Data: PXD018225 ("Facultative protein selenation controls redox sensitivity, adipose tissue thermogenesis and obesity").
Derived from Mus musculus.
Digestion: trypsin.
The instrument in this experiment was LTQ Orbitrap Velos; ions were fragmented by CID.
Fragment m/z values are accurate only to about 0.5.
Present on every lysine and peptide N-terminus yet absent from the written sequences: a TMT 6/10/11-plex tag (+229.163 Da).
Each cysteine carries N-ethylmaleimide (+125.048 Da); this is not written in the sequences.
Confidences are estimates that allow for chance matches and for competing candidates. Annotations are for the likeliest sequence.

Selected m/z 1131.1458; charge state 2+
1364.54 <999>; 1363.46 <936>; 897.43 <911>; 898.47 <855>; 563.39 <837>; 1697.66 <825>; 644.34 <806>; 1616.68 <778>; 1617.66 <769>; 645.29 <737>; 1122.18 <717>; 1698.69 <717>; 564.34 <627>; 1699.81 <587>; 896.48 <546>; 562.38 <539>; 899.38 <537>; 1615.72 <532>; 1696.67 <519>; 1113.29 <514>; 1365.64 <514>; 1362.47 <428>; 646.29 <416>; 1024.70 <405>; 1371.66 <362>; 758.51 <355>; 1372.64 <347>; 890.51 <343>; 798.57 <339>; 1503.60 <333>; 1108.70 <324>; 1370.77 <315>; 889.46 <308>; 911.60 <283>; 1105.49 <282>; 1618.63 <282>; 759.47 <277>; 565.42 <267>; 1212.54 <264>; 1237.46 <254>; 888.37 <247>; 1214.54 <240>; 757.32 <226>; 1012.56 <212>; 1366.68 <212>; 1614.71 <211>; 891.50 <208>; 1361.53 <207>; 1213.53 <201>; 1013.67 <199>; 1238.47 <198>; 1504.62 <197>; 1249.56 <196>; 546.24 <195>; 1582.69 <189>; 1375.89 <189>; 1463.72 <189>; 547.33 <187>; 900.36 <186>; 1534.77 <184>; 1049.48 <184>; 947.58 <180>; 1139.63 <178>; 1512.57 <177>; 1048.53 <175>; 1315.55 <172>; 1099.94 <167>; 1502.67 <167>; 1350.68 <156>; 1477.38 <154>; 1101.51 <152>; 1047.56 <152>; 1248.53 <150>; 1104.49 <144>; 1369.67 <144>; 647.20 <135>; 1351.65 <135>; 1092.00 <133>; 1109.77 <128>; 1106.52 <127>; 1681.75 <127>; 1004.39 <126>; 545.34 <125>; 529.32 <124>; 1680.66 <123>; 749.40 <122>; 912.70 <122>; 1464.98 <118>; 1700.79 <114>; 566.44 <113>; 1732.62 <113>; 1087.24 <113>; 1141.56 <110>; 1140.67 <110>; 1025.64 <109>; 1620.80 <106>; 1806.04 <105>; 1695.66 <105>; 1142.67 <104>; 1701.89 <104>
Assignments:
562.38	y2 +WK
1237.46	y8
1350.68	y9 +I
1463.72	y10 +L
1534.77	y11 +A
1806.04	y14 +GTL
798.57	b6
911.60	b7 +L
1024.70	b8 +I
1139.63	b9 +D
545.34	y2-NH3
1104.49	y7-H2O
1105.49	y7-NH3
1122.18	precursor-H2O++
912.70	b7 13C
1025.64	b8 13C
1106.52	y7-NH3 13C
1140.67	b9 13C
1238.47	y8 13C
1351.65	y9 13C
Ranking:
1. ILGTLALIDQSETDWK (confidence 90%)
Monoisotopic mass: 2260.2720 Da
Mass error: +2.2 ppm
Share of listed intensity explained: 15%
Cleavages seen: 7 of 15
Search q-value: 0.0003
Taxon: Mus musculus
Observed mass: 2260.277 Da
Stretches of unproven order: I1-L2, G3-L5, Q10-D14, W15-K16